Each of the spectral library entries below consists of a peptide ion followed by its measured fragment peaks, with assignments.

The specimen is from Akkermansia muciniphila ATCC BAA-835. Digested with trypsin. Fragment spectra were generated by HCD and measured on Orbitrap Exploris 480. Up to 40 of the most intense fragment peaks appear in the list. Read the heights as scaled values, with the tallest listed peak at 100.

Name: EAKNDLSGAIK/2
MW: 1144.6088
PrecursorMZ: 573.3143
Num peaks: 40
129.102 85 y1-H2O
130.086 32 y1-NH3
147.113 59 y1
169.133 19
197.128 10
215.139 8
246.181 5
249.160 8
262.141 6
325.224 8
343.234 39
433.255 8
441.764 7
450.769 35
471.330 11
473.272 11 y9++
475.289 5 y5
486.305 52
500.303 39
508.796 7 y10++
509.310 22
563.800 13
564.345 47
647.387 6
675.384 35
692.410 15
703.405 6 y7
713.462 5
754.369 5
755.372 6
803.477 100
817.441 16 y8
886.516 8
902.544 13
971.603 36
998.494 10
999.602 53
1015.490 5
1016.487 23
1017.621 12
Confidence: 99%